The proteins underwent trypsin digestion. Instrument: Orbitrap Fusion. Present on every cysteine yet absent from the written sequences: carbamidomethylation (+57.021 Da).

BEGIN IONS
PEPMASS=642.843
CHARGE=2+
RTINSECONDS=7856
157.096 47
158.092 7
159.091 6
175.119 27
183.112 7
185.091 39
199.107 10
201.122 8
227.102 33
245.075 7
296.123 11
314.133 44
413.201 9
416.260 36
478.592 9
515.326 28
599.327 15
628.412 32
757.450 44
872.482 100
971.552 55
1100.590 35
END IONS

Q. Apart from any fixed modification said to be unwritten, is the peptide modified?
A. No reportable modification.

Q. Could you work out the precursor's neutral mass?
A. Multiplying (m/z − 1.00728) by 2 gives a neutral mass of 1283.671 Da.

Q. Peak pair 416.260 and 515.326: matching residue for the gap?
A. That is a gap of 99.066, so it matches valine (V) (residue mass 99.068).

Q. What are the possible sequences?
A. SPEVDELVGLAR (almost certain, 99%)

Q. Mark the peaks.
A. 872.48 y8, 971.55 y9, 157.10 a2, 757.45 y7, 314.13 b3, 185.09 b2, 416.26 y4, 1100.59 y10, 227.10 internal-PE, 628.41 y6, 515.33 y5, 175.12 y1, 599.33 y11^2, 296.12 b3-H2O, 199.11 internal-PE-CO, 413.20 b4, 245.08 internal-DE, 158.09 y1-NH3

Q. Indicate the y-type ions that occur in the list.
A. y1, y4, y5, y6, y7, y8, y9, y10 and y11.